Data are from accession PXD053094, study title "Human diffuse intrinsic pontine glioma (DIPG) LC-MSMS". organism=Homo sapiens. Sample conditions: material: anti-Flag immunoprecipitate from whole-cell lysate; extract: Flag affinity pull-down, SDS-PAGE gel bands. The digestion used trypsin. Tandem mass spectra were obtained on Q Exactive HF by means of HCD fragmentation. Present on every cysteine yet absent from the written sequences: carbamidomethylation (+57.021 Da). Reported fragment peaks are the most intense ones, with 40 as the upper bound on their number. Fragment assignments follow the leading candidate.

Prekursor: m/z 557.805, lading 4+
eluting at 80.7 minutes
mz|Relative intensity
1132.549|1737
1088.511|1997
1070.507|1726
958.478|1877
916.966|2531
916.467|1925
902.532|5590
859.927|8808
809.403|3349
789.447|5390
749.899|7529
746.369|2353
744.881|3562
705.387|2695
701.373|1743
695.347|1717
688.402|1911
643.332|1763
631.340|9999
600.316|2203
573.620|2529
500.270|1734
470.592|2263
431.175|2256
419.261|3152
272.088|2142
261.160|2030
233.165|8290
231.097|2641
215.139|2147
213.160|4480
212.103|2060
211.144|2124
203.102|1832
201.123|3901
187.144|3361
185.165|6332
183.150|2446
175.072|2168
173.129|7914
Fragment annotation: 701.373 -> y11(2+), 749.899 -> y12(2+), 500.270 -> y12(3+), 272.088 -> b3-H2O, 175.072 -> a2
Match: DSSLLTLPNIENHHLHLFK - 0.60; alternatively something unlisted - 0.40
Precursor neutral mass: 2227.191 Da